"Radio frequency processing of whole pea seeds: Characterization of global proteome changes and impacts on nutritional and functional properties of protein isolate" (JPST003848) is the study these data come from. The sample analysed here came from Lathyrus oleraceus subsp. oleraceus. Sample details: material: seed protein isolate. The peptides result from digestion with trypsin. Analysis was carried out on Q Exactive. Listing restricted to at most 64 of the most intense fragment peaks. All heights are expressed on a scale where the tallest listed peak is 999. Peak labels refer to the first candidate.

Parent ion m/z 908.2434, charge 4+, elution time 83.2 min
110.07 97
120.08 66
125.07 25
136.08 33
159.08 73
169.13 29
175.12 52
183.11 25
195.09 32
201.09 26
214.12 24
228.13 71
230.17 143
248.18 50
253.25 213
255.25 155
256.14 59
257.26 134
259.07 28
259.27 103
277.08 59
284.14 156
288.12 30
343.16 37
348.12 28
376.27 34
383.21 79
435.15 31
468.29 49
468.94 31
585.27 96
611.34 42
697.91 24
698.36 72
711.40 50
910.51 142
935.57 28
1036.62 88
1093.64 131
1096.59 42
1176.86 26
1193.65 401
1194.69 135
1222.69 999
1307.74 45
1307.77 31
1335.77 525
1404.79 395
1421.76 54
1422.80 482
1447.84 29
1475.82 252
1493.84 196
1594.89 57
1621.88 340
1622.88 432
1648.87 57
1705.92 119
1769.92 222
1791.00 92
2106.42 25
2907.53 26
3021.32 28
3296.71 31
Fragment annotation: 175.12 y1+ +R | 585.27 y5+ | 698.36 y6+ +L | 910.51 y8+ +VI | 1096.59 y9+ +W | 1193.65 y10+ +P | 1421.76 y12+ +DI | 1648.87 y14+ +NL | 935.57 b5+ | 468.29 b5++ | 1036.62 b6+ +T | 1093.64 b7+ +G | 1222.69 b8+ +E | 1335.77 b9+ +I | 1422.80 b10+ +S | 1493.84 b11+ +A | 1622.88 b12+ +E | 1769.92 b13+ +M[+15.9949] | 284.14 y5-H2O++ | 1404.79 b10-H2O+ | 1475.82 b11-H2O+ | 1705.92 b13-CH4SO+ | 1194.69 a8+ | 1307.77 a9+ | 1594.89 a12+ | 195.09 internal-GH | 201.09 internal-AE | 214.12 internal-VN | 228.13 internal-NL | 259.07 internal-EM[+15.9949]-H2O | 277.08 internal-EM[+15.9949] | 288.12 internal-TGE | 343.16 internal-NLD | 348.12 internal-AEM[+15.9949] | 383.21 internal-PWV | 435.15 internal-SAEM[+15.9949] | 110.07 imm H | 136.08 imm Y | 230.17 whole tag
Call: [+229.1629]-K[+229.1629]GGAYTGEISAEM[+15.9949]LVNLDIPWVILGHSER (99%)
Mods: a TMT 6/10/11-plex tag on the N-terminus, a TMT 6/10/11-plex tag on K1 and oxidation on M13
Precursor error: +3.2 ppm
Species: Pisum sativum
Measured neutral mass: 3628.944 Da